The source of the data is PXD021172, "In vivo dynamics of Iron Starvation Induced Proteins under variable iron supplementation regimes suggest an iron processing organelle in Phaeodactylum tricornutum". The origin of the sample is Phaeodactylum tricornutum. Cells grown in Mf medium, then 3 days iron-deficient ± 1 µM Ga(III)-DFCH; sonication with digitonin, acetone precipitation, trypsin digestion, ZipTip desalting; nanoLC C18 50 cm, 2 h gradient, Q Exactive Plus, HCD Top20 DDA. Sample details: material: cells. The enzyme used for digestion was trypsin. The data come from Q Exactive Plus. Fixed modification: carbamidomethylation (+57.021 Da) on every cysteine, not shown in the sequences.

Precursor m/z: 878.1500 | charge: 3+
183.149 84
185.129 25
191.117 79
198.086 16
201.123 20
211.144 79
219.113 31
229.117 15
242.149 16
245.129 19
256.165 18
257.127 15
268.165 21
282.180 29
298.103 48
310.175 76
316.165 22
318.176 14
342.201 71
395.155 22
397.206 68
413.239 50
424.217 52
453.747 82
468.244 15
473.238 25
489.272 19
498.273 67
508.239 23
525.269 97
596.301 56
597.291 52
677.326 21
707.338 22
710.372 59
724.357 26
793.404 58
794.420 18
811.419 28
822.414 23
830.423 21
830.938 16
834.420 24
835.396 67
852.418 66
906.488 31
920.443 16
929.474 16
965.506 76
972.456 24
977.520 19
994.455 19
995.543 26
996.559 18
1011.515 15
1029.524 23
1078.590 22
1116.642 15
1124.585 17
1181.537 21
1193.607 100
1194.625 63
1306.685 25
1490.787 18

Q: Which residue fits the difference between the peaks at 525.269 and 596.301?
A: Observed 71.032, residue mass 71.037, matched to alanine (A).

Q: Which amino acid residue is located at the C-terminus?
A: Lysine, i.e. K.

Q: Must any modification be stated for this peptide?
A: None to report.

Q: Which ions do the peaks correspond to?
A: y2+ +YK 310.175, y3+ +N 424.217, y4+ +T 525.269, y5+ +A 596.301, y6+ +Q 724.357, y7+ +Q 852.418, y8+ +I 965.506, y9+ +L 1078.590, y10+ +D 1193.607, y11+ +L 1306.685, b2+ +AF 219.113, b3+ +P 316.165, b10+ 1029.524, y4-NH3+ 508.239, y6-NH3+ 707.338, y7-H2O+ 834.420, y7-NH3+ 835.396, b10-H2O+ 1011.515, b11-H2O+ 1124.585, a2+ 191.117, PLA internal 282.180, LLD internal 342.201, PLAD internal 397.206, ALLD internal 413.239, PLADA internal 468.244, PLADAE internal 597.291

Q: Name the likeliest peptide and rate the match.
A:
  AFPLADAELTIALLDLIQQATNYK (99%)

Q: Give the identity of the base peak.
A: Peak at m/z 1193.607, assigned y10+: the last 10 residues (DLIQQATNYK), charge 1+.